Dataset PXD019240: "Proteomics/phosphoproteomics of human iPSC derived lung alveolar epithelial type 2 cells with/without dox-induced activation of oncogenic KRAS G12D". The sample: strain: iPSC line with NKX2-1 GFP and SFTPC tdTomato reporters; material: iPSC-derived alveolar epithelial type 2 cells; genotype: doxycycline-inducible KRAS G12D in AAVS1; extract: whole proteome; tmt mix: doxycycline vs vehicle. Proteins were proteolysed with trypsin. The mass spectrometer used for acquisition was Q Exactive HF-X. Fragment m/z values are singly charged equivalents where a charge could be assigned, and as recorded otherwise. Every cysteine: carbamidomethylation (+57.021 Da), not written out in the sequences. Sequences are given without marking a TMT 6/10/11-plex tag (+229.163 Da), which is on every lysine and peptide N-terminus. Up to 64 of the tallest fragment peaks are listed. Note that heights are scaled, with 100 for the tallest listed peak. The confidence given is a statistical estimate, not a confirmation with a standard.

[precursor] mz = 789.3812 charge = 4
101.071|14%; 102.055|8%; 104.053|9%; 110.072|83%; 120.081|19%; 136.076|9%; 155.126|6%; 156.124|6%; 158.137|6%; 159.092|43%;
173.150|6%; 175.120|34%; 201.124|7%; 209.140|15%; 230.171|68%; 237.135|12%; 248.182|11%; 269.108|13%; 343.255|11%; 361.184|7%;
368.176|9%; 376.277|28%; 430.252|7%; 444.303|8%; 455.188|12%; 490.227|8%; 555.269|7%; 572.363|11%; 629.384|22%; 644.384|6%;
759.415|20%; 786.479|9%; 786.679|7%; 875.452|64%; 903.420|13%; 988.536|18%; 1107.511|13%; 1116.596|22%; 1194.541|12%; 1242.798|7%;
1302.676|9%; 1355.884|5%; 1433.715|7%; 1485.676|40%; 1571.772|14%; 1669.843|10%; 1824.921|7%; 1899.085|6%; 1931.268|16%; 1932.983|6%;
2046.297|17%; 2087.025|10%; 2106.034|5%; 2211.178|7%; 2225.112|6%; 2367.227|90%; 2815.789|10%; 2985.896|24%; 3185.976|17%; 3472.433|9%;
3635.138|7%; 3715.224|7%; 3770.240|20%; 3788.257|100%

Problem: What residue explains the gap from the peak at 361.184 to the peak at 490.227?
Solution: With a residue mass of 129.043, glutamate (E) matches the gap of 129.043.

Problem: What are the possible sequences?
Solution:
* LTQGMDIQWMHVPGHSGFIGNEEADR (99%)

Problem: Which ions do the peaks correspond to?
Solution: imm(Q) at 101.071; imm(E) at 102.055; imm(M) at 104.053; imm(H) at 110.072; imm(F) at 120.081; imm(W) at 159.092; y1 at 175.120; internal HV-CO at 209.140; intact tag at 230.171; internal HV at 237.135; internal MH at 269.108; b1 at 343.255; y3 at 361.184; internal MHV at 368.176; b2 at 444.303; internal WMH at 455.188; y4 at 490.227; b3 at 572.363; b4 at 629.384; b6 at 875.452; y8 at 903.420; b7 at 988.536; y10 at 1107.511; b8 at 1116.596; y11 at 1194.541; b9 at 1302.676; b10 at 1433.715; y14 at 1485.676; b12 at 1669.843; b17-H2O at 2087.025

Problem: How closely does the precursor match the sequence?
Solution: The deviation from the calculated m/z of 789.3814 is -0.2 ppm.

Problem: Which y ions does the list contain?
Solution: y1, y3, y4, y8, y10, y11 and y14.